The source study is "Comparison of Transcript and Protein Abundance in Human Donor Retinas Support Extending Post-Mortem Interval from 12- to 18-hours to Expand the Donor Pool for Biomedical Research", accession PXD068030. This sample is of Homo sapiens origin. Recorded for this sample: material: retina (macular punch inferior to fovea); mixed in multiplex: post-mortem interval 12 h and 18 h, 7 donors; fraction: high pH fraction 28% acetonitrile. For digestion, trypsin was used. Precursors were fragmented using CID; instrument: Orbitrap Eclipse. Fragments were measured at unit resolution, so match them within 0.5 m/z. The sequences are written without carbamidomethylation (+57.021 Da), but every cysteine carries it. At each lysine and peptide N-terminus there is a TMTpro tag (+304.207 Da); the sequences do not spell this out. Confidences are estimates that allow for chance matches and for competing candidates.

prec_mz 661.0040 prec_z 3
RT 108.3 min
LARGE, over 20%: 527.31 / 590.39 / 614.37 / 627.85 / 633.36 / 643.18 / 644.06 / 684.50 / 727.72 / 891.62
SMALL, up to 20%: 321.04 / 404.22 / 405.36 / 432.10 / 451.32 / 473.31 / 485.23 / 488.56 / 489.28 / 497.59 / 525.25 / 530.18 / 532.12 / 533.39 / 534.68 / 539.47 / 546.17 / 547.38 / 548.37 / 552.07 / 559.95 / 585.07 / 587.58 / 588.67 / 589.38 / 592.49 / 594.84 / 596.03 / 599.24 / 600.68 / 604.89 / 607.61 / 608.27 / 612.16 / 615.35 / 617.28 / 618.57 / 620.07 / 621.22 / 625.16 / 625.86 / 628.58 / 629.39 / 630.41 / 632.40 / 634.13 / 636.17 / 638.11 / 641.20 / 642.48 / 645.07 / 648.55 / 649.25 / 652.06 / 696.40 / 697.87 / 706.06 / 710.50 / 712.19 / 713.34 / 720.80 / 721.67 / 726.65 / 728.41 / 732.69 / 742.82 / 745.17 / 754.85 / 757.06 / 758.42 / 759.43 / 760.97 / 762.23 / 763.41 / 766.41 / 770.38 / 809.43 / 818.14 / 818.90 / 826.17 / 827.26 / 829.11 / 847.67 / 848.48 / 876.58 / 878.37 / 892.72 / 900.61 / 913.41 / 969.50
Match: IYDLCVDALSPTFY, 90%
Modifications: only the fixed ones
Elemental formula: C86[13C]7H138N16[15N]2O27S
Error: +1.3 ppm
Matched intensity: 27%
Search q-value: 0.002
Neutral mass: 1979.990 Da
Specificity: one end was not made by the enzyme
Order taken from the database: I1-D3, P11-T12
Fragment matches: y4 at 527.31; y5 at 614.37; y8 at 913.41; b3 at 696.40; b4 at 809.43; b5 at 969.50; b7++ at 592.49; b8++ at 627.85; b9++ at 684.50; b12++ at 827.26; b13++ at 900.61; b13-H2O++ at 891.62; y6 or b10++ at 727.72; y5 isotope at 615.35